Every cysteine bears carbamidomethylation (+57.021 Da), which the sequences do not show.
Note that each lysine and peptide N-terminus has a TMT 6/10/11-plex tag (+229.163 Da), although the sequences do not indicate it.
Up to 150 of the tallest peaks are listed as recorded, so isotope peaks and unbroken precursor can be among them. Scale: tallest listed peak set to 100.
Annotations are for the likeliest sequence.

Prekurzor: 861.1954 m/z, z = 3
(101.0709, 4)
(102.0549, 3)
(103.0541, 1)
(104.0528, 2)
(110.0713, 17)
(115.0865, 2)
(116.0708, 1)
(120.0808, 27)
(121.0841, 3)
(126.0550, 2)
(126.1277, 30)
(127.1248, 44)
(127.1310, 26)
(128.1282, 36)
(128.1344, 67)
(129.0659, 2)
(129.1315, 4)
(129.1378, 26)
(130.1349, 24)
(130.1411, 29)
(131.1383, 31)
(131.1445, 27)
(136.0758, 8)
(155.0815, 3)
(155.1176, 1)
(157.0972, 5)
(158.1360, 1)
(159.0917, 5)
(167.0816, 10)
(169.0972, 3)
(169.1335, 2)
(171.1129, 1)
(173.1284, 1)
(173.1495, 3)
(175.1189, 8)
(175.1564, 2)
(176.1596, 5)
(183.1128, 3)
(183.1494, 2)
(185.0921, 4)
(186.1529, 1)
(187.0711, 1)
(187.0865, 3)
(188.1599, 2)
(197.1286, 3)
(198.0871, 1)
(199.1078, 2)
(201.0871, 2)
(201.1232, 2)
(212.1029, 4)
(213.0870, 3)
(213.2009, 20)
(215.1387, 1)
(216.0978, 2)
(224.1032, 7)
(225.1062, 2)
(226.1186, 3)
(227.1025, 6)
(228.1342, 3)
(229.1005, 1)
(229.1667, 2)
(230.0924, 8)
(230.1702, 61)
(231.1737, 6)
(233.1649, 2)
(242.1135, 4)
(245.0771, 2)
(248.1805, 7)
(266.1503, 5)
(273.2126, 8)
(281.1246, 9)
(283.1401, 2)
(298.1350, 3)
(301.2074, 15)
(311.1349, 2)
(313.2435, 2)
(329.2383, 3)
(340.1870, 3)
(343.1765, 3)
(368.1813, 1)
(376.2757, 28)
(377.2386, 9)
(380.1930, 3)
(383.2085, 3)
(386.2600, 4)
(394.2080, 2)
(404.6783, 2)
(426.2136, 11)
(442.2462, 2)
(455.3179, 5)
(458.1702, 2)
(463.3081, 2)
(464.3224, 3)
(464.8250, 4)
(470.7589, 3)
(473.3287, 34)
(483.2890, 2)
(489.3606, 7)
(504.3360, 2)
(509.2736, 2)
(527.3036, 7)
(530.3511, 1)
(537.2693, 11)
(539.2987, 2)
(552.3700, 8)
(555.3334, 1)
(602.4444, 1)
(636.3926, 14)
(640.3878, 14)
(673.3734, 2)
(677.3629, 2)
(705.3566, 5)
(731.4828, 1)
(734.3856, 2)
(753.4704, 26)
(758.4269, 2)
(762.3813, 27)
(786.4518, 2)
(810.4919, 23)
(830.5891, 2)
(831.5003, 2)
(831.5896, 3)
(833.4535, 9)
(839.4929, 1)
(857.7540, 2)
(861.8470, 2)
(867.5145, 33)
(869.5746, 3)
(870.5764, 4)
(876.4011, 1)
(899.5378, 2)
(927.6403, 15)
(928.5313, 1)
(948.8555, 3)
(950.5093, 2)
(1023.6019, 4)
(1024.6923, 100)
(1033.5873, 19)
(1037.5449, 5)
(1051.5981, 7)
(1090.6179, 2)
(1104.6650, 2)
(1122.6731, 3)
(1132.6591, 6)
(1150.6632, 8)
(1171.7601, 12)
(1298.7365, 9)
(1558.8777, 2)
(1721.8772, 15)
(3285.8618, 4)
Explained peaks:
| m/z | ion |
|---|---|
| 102.0549 | immonium E |
| 120.0808 | immonium F |
| 121.0841 | immonium F iso1 |
| 126.1277 | reporter ion |
| 127.1248 | reporter ion |
| 127.1310 | reporter ion |
| 128.1282 | reporter ion |
| 128.1344 | reporter ion |
| 129.1315 | reporter ion |
| 129.1378 | reporter ion |
| 130.1349 | reporter ion |
| 130.1411 | reporter ion |
| 131.1383 | reporter ion |
| 131.1445 | reporter ion |
| 155.0815 | internal-GP |
| 157.0972 | internal-PS-CO |
| 167.0816 | internal-PS-H2O |
| 171.1129 | internal-LG |
| 185.0921 | internal-PS |
| 199.1078 | internal-PE-CO |
| 212.1029 | internal-GGP |
| 224.1032 | internal-GPS-H2O |
| 225.1062 | internal-GPS-H2O iso1 |
| 227.1025 | internal-PE |
| 228.1342 | internal-LGG |
| 230.1702 | whole tag |
| 231.1737 | whole tag iso1 |
| 242.1135 | internal-GPS |
| 273.2126 | a1+ |
| 301.2074 | b1+ |
| 340.1870 | internal-PEL |
| 376.2757 | y1+ |
| 455.3179 | y2-H2O+ |
| 464.3224 | y4++ |
| 464.8250 | y4++ iso1 |
| 473.3287 | y2+ |
| 504.3360 | y5-NH3++ |
| 527.3036 | b3+ |
| 552.3700 | internal-PPK |
| 640.3878 | b4+ |
| 753.4704 | b5+ |
| 810.4919 | b6+ |
| 830.5891 | y3+ |
| 867.5145 | b7+ |
| 927.6403 | y4+ |
| 1023.6019 | a9+ |
| 1024.6923 | y5+ |
| 1033.5873 | b9-H2O+ |
| 1051.5981 | b9+ |
| 1122.6731 | a10+ |
| 1132.6591 | b10-H2O+ |
| 1150.6632 | b10+ |
| 1171.7601 | y6+ |
Interpretation: APELLGGPSVFLFPPKPK
Assignment confidence: high
Close rivals: none
Chemical formula: C117[13C]12H204N23[15N]3O28 | Matched intensity: 70% | Backbone bonds with an ion: 14 of 17 | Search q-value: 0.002 | Observed mass: 2580.564 Da | Peptide ends: one end was not made by the enzyme

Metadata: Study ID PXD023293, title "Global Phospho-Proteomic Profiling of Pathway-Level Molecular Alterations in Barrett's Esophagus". In terms of species, the sample is from Homo sapiens. Sample conditions: material: esophageal biopsy; multiplexed: Barrett's esophagus, paired adjacent normal and non-Barrett's control biopsies. Protease: trypsin. The instrument in this experiment was Q Exactive HF-X. These are deconvoluted peaks, so an ion of higher charge, the precursor included, can appear at its 1+ m/z.